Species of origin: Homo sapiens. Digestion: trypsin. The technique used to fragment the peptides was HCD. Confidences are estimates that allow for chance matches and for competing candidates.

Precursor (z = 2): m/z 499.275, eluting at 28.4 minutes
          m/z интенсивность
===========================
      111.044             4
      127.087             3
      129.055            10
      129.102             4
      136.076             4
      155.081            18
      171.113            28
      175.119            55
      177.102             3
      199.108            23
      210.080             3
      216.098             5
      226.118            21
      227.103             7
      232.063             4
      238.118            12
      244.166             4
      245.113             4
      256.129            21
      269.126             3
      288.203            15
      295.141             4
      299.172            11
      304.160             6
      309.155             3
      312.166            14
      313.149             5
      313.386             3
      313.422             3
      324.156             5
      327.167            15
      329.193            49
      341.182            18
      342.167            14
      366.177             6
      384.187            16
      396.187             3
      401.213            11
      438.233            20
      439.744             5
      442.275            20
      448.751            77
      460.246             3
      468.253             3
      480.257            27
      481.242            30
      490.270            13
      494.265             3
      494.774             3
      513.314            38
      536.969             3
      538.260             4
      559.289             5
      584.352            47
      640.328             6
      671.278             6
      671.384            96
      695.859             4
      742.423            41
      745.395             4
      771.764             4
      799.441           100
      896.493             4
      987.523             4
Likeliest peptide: TPGASAALPGR (confidence 99%)
Modifications: none
Calculated monoisotopic mass: 996.5352 Da
Intensity explained: 74%
Protein: Codanin-1 (CDAN1, Q8IWY9)
Measured neutral mass: 996.535 Da
Peaks accounted for: {"175.119": "y1+", "329.193": "y3+", "442.275": "y4+", "513.314": "y5+", "584.352": "y6+", "671.384": "y7+", "742.423": "y8+", "799.441": "y9+", "896.493": "y10+", "448.751": "y10++", "199.108": "b2+", "256.129": "b3+", "327.167": "b4+", "312.166": "y3-NH3+", "439.744": "y10-H2O++", "238.118": "b3-H2O+", "309.155": "b4-H2O+", "396.187": "b5-H2O+", "538.260": "b7-H2O+", "171.113": "a2+", "299.172": "a4+", "490.270": "p-H2O++", "127.087": "int PG-CO", "155.081": "int PG", "216.098": "int GAS", "226.118": "int PGA", "313.149": "int PGAS", "384.187": "int PGASA"}